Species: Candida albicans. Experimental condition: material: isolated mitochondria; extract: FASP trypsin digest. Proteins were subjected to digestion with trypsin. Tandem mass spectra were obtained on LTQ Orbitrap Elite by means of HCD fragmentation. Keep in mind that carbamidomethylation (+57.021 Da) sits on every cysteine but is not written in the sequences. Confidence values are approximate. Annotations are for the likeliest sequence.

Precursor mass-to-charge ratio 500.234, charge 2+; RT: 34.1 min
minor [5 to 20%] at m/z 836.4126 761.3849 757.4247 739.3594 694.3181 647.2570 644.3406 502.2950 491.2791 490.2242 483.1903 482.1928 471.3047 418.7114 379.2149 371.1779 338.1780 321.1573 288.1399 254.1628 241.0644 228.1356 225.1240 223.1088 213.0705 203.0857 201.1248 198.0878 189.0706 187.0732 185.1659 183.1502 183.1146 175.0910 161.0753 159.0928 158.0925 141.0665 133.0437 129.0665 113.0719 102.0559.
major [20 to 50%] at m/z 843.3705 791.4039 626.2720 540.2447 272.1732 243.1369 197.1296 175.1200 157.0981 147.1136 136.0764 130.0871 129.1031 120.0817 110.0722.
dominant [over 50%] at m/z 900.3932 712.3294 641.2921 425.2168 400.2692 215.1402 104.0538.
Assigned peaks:
104.0538 M immonium
129.1031 a2
136.0764 Y immonium
157.0981 b2
158.0925 y1-NH3
161.0753 internal GM-CO
175.0910 internal MA-CO
175.1200 y1
189.0706 internal GM
203.0857 internal MA
288.1399 b3
321.1573 y2-NH3
425.2168 y3
540.2447 y4
641.2921 y5
694.3181 y6-H2O
712.3294 y6
843.3705 y7
900.3932 y8
Plausible peptides:
#1 VGMATDSYR | almost certain, 99%
Modified residues: none | Molecular formula: C41H66N12O15S | Calculated mass: 998.4491 Da | Share of listed intensity explained: 48% | Protein: Acyl-coenzyme A oxidase (PXP2, Q5AJD6) | Position in protein: 323-331 | Order not shown by the fragments: S7-Y8